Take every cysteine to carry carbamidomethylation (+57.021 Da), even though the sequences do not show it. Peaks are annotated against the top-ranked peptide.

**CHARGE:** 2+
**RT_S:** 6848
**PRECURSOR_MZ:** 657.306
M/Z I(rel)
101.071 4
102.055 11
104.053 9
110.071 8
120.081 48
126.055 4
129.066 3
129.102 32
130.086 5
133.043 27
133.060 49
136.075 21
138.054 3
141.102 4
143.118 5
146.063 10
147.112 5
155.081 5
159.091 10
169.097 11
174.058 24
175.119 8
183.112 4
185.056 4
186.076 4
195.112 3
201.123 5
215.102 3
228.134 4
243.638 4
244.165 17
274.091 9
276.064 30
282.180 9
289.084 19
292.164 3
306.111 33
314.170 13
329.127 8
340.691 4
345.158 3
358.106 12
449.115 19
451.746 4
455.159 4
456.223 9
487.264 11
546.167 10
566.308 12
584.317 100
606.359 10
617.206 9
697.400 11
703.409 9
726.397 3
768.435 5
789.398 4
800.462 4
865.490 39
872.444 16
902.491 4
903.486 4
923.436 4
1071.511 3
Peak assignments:
147.112 → y(1) +K
487.264 → y(4) +PGW
584.317 → y(5) +P
697.400 → y(6) +L
768.435 → y(7) +A
865.490 → y(8) +P
174.058 → b(1) +(ac)-M
289.084 → b(2) +D
449.115 → b(3) +C
546.167 → b(4) +P
617.206 → b(5) +A
129.102 → y(1)-H2O
130.086 → y(1)-NH3
340.691 → y(6)-NH3 2+
146.063 → a(1)
282.180 → int. PAL
329.127 → int. CPA
104.053 → M immonium
133.043 → C(cam) immonium
159.091 → W immonium
Top candidate: (ac)-MDCPALPPGWK (99%)
Modified residues: acetylation on the N-terminus | Theoretical neutral mass: 1312.5944 Da | Share of listed intensity explained: 46% | Backbone bonds with an ion: 8 of 10 | Residues whose order the peaks leave open: P8-W10

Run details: Derived from Homo sapiens. Sample conditions: method: strong cation exchange fractionation; extract: strong cation exchange peptide fraction; fraction: SCX fraction 2. The peptides result from digestion with trypsin. Peptide fragmentation: HCD.